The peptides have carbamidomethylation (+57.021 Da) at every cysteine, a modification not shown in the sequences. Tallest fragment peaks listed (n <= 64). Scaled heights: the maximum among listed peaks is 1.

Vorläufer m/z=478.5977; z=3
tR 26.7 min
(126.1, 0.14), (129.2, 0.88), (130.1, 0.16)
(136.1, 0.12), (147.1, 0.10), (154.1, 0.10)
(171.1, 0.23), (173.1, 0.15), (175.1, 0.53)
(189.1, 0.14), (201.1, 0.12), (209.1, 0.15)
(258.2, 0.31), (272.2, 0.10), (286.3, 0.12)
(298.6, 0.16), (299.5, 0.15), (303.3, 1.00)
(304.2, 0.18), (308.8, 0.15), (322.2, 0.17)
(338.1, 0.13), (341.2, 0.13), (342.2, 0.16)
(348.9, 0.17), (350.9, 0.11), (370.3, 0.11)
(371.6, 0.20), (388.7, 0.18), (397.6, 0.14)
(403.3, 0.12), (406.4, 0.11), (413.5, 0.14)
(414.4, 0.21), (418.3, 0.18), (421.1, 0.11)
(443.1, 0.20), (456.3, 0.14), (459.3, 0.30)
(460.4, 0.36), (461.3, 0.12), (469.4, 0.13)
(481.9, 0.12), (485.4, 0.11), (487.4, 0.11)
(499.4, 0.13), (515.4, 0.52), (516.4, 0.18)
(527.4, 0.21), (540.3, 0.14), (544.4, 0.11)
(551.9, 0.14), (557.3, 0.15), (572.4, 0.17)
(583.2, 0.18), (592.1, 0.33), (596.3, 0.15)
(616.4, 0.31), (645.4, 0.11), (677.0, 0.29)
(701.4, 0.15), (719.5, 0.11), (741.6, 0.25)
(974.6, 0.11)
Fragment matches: y1+ +R (175.1) | y2+ +K (303.3) | y3+ +D (418.3) | y4+ +P (515.4) | y4++ (258.2) | y5+ +T (616.4) | y5++ (308.8) | y8++ +TTV (459.3) | y9+ +G (974.6) | y10++ +K (551.9) | b7+ (719.5) | b2-H2O+ (201.1) | b9++ or b4+ (460.4) | y4+ 13C (516.4)
Best hit: MSLKGTTVTPDKR [0.99]
Modified residues: none
Elemental formula: C60H108N18O20S
Theoretical neutral mass: 1432.7708 Da
Error: +0.3 ppm
Share of listed intensity explained: 34%
Backbone bonds with an ion: 9 of 12
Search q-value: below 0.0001
Measured neutral mass: 1432.771 Da

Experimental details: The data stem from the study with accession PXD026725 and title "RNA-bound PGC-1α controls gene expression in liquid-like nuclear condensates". Species sampled: Mus musculus. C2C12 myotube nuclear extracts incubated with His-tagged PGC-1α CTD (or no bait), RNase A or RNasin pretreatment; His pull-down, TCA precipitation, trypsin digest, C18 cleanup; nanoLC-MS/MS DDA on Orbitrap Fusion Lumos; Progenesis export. Digestion protease: trypsin. Fragment tolerance: 0.5 m/z.